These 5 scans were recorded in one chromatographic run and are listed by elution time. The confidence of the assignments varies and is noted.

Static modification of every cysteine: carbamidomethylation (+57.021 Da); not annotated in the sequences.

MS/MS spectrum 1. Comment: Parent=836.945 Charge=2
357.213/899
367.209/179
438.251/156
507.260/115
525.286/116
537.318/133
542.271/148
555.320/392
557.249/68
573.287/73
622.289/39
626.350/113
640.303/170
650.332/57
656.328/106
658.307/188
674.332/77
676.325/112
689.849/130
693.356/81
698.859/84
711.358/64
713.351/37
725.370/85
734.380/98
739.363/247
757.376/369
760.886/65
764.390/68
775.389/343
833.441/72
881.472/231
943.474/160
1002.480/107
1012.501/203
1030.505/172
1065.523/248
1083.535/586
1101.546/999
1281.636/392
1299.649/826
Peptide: unidentified

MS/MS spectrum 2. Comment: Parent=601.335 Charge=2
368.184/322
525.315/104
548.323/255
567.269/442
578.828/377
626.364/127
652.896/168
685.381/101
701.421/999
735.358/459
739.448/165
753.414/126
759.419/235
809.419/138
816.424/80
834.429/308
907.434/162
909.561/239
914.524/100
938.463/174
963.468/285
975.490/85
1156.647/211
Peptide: YEGLLTPVGPR (fairly confident, 90%)
Ions assigned: 525.315 (y(5)); 626.364 (y(6)); 739.448 (y(7)); 909.561 (y(9))

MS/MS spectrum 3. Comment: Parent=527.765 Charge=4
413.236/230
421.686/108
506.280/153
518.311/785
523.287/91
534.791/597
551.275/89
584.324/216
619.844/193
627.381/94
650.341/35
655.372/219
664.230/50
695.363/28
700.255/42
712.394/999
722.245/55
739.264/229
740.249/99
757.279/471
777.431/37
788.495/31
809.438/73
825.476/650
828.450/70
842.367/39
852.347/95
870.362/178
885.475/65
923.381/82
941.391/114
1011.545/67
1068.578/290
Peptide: no confident match

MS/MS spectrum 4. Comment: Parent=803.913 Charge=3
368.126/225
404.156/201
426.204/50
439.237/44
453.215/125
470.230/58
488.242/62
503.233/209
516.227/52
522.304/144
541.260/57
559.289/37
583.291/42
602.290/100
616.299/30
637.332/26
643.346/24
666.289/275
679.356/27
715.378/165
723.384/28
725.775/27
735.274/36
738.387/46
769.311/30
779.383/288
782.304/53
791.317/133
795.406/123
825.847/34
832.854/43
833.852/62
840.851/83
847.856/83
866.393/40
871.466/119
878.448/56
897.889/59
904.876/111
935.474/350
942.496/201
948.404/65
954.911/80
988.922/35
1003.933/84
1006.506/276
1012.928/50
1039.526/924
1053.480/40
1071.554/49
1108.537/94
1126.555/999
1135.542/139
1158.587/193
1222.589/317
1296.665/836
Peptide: no confident match

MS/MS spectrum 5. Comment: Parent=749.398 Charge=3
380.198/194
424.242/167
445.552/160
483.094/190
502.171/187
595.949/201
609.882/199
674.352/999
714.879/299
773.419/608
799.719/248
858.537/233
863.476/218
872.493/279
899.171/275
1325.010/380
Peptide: AQTAVSLAIGDAFEVVGEELAR (tentative, 60%); alternatively something else (tentative, 40%)
Ions assigned: 674.352 (y(6)); 773.419 (y(7)); 872.493 (y(8))

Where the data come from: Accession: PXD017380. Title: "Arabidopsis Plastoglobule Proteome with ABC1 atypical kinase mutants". Sampled organism(s): Arabidopsis thaliana. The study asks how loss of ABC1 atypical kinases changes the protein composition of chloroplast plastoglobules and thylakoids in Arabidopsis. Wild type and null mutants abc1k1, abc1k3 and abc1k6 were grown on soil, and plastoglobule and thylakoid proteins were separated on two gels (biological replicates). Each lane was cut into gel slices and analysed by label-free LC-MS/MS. Recorded for this sample: strain: Col-0; time: 2.5 weeks growth; medium: soil, 16 hour photoperiod. The peptides result from digestion with trypsin. Analysis was carried out on Q Exactive.